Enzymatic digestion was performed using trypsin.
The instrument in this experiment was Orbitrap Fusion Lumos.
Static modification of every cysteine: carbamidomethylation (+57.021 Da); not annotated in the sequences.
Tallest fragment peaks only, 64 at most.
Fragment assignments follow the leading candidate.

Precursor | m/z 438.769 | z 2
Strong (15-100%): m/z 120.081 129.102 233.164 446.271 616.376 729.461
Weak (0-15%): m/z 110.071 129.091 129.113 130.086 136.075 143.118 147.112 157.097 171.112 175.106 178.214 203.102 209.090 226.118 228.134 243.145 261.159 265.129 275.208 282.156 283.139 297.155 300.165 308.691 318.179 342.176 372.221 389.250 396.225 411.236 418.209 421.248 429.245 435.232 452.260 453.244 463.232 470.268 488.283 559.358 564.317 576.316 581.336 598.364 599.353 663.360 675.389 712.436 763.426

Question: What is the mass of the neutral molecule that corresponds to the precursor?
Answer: Result 875.523 Da; calc: (m/z − 1.00728) × 2.

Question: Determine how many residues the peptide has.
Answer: 8 amino acid residues.

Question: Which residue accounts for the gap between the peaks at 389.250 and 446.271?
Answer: For a gap of 57.021, the match is glycine (G), with residue mass 57.021.

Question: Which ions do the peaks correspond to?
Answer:
y(1): 147.112
y(2): 275.208
y(3): 389.250
y(4): 446.271
y(5): 559.358
y(6): 616.376
y(6)²⁺: 308.691
y(7): 729.461
b(2): 261.159
b(3): 318.179
b(5): 488.283
y(1)-H2O: 129.102
y(1)-NH3: 130.086
y(3)-NH3: 372.221
y(4)-NH3: 429.245
y(6)-NH3: 599.353
y(7)-NH3: 712.436
a(2): 233.164
int(LG-CO): 143.118
int(LG): 171.112
int(GIG): 228.134
int(NK): 243.145
int(GNK): 300.165
int(GIGN): 342.176
imm(F): 120.081

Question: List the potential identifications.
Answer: FLGIGNKK
Reliability: high, 90%

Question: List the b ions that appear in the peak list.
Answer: b2, b3 and b5.

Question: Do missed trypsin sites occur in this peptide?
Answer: The chain stayed uncut after K7, which makes 1.

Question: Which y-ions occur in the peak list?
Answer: y1, y2, y3, y4, y5, y6 and y7.

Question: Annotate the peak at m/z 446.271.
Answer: Assignment for m/z 446.271: y(4), i.e. the last 4 residues (GNKK), charge 1+.